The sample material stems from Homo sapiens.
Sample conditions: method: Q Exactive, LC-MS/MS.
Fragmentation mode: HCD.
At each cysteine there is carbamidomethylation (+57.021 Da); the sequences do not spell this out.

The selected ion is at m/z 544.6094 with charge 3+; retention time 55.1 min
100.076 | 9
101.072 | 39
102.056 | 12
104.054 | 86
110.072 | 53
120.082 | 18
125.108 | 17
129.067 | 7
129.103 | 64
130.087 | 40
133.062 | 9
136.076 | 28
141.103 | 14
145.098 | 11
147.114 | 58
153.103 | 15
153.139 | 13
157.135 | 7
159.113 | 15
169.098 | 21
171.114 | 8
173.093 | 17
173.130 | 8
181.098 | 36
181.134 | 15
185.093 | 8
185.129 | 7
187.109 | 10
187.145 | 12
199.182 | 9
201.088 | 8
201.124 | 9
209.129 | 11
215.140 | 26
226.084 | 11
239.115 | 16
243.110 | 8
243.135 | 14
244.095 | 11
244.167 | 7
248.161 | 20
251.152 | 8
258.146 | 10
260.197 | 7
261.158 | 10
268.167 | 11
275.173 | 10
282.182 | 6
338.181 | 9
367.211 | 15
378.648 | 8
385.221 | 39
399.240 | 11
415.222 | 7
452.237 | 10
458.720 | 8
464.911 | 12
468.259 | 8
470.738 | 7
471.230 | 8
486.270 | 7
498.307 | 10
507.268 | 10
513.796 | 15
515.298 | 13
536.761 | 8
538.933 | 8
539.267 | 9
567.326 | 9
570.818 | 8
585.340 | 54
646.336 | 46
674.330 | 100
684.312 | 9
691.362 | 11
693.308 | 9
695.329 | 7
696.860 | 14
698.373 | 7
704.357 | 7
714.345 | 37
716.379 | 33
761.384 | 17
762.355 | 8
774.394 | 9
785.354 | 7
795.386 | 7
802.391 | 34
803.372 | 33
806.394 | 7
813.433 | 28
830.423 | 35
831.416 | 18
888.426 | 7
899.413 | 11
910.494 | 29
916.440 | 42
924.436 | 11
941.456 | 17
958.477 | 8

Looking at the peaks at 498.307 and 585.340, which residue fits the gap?
Subtraction gives 87.033, which matches the residue mass of serine (S) (87.032).

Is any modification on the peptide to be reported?
No reportable modification.

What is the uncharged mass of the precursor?
From (m/z − 1.00728) × 3 we get 1630.806 Da.

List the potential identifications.
RLESGMQNMSIHTK
P(correct): 0.99

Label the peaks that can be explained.
y1 147.114, y2 248.161, y3 385.221, y4 498.307, y5 585.340, y6 716.379, y7 830.423, y8 958.477, b3 399.240, b4 486.270, b6 674.330, b7 802.391, b8 916.440, b8^2+ 458.720, y1-18 129.103, y1-17 130.087, y3-18 367.211, y5-18 567.326, y6-18 698.373, y8-17 941.456, y8-18^2+ 470.738, y8-17^2+ 471.230, b4-18 468.259, b8-17 899.413, b12-17^2+ 684.312, a6 646.336, a7 774.394, p-17^3+ 538.933, SI-28 internal 173.130, SI internal 201.124, LE-28 internal 215.140, HT internal 239.115, QN internal 243.110, LE internal 243.135, IH internal 251.152, SIH internal 338.181, immonium Q 101.072, immonium E 102.056, immonium M 104.054, immonium H 110.072, p-17^3+ isotope 539.267

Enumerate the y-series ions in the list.
y1, y2, y3, y4, y5, y6, y7 and y8.

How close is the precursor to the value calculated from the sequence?
Calculated m/z: 544.6046; error: +8.8 ppm.

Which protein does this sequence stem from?
Keratin, type II cytoskeletal 8 (KRT8, P05787), residues 401 to 414.

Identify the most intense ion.
m/z 674.330 corresponds to b6, i.e. the first 6 residues (RLESGM), charge 1+.